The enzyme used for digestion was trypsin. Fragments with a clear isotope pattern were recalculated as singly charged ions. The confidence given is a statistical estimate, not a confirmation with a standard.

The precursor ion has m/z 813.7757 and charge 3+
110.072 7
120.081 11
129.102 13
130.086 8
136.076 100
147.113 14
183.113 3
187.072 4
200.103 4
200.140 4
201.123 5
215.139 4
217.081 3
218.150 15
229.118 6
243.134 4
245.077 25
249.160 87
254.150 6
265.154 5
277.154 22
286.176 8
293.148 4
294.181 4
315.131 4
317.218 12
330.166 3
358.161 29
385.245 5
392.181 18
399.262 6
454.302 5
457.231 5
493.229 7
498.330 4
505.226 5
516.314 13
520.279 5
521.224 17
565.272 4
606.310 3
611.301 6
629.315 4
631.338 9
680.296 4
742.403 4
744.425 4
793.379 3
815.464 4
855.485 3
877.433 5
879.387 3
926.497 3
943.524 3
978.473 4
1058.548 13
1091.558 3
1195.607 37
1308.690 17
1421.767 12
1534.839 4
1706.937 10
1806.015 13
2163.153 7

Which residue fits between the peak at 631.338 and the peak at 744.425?
It works out to 113.087, which fits leucine or isoleucine (L/I) (residue mass 113.084).

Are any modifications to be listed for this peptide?
No modifications to list.

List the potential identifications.
YIDEIVTALLLHDQAIDAQVAK
Match probability: 0.99

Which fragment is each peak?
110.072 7 imm. H
120.081 11 unassigned
129.102 13 y1-H2O
130.086 8 y1-NH3
136.076 100 imm. Y
147.113 14 y1
183.113 3 unassigned
187.072 4 internal-DA
200.103 4 internal-QA
200.140 4 y2-H2O
201.123 5 y2-NH3
215.139 4 internal-EI-CO
217.081 3 internal-DE-CO
218.150 15 y2
229.118 6 internal-ID
243.134 4 internal-EI
245.077 25 internal-DE
249.160 87 a2
254.150 6 unassigned
265.154 5 unassigned
277.154 22 b2
286.176 8 internal-TAL
293.148 4 unassigned
294.181 4 unassigned
315.131 4 internal-DQA
317.218 12 y3
330.166 3 unassigned
358.161 29 internal-IDE
385.245 5 internal-IVTA
392.181 18 b3
399.262 6 internal-TALL
454.302 5 unassigned
457.231 5 internal-DEIV
493.229 7 a4
498.330 4 unassigned
505.226 5 unassigned
516.314 13 y5
520.279 5 unassigned
521.224 17 b4
565.272 4 unassigned
606.310 3 unassigned
611.301 6 unassigned
629.315 4 unassigned
631.338 9 y6
680.296 4 unassigned
742.403 4 unassigned
744.425 4 y7
793.379 3 unassigned
815.464 4 y8
855.485 3 unassigned
877.433 5 unassigned
879.387 3 unassigned
926.497 3 y9-NH3
943.524 3 y9
978.473 4 unassigned
1058.548 13 y10
1091.558 3 unassigned
1195.607 37 y11
1308.690 17 y12
1421.767 12 y13
1534.839 4 unassigned
1706.937 10 y16
1806.015 13 y17
2163.153 7 y20

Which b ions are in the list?
b2, b3 and b4.

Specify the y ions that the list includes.
y1, y2, y3, y5, y6, y7, y8, y9, y10, y11, y12, y13, y16, y17 and y20.